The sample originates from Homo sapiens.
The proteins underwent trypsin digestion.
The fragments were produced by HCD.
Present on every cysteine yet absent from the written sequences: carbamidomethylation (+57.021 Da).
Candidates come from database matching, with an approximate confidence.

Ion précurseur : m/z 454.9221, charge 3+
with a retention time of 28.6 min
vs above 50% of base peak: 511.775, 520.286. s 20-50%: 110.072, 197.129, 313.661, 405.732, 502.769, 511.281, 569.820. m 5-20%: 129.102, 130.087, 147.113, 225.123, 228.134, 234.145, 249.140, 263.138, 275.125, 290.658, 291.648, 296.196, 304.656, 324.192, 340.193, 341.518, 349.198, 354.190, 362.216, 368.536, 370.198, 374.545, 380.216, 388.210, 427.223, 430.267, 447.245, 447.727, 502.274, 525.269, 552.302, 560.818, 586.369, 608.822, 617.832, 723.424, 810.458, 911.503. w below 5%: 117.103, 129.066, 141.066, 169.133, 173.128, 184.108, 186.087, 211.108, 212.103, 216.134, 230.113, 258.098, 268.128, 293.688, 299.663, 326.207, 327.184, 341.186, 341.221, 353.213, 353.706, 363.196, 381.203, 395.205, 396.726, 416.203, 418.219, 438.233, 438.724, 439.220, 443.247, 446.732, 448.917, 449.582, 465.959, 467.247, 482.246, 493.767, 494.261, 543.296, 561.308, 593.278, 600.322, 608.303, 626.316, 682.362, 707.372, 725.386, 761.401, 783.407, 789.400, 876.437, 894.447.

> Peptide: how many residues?
12 residues.

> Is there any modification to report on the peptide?
Yes, it is modified: cyclisation to pyroglutamate on the N-terminus.

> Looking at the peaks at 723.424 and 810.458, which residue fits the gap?
A gap of 87.034 fits serine (S), residue mass 87.032.

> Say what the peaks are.
y1 +K = 147.113 | y2 +S = 234.145 | y4 +PV = 430.267 | y5 +R = 586.369 | y5(2+) = 293.688 | y6 +H = 723.424 | y6(2+) = 362.216 | y7 +S = 810.458 | y7(2+) = 405.732 | y8 +T = 911.503 | y9(2+) +Q = 520.286 | y10(2+) +V = 569.820 | y10(3+) = 380.216 | b2 +[Gln->pyro-Glu]-QL = 225.123 | b3 +V = 324.192 | b8(2+) = 467.247 | b11(2+) +PVS = 608.822 | y1-H2O = 129.102 | y1-NH3 = 130.087 | y2-H2O = 216.134 | y6-H2O(2+) = 353.213 | y6-NH3(2+) = 353.706 | y7-H2O(2+) = 396.726 | y9-H2O(2+) = 511.281 | y9-NH3(2+) = 511.775 | y10-H2O(2+) = 560.818 | y10-NH3(2+) = 561.308 | a2 = 197.129 | a3 = 296.196 | precursor-H2O(3+) = 448.917 | QT-H2O internal = 212.103 | VQ internal = 228.134 | QT internal = 230.113 | TSHR internal = 482.246 | imm H = 110.072

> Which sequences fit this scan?
[Gln->pyro-Glu]-QLVQTSHRPVSK (very strong, 99%)